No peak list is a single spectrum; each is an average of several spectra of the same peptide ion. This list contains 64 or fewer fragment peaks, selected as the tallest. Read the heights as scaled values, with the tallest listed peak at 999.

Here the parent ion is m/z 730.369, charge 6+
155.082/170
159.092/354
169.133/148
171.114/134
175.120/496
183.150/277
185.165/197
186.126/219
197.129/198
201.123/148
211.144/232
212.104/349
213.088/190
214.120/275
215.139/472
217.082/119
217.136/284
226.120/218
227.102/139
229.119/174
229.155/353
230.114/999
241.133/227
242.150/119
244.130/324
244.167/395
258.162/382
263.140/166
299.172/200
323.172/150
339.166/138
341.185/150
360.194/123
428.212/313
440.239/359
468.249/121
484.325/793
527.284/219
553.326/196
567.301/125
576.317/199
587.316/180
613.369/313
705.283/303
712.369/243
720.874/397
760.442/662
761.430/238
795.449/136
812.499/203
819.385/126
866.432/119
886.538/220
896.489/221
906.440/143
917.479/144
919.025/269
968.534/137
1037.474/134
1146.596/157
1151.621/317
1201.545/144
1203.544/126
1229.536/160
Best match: WVNALVSELNNKEQHGSQWKFDVHTNAEQNLFEPIVR (60%)
Fragment matches:
  159.092 W immonium
  175.120 y1
  258.162 a2
  484.325 y4
  567.301 b5-NH3
  613.369 y5
  760.442 y6

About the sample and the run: The sample comes from Escherichia coli. Ion dissociation was performed by HCD.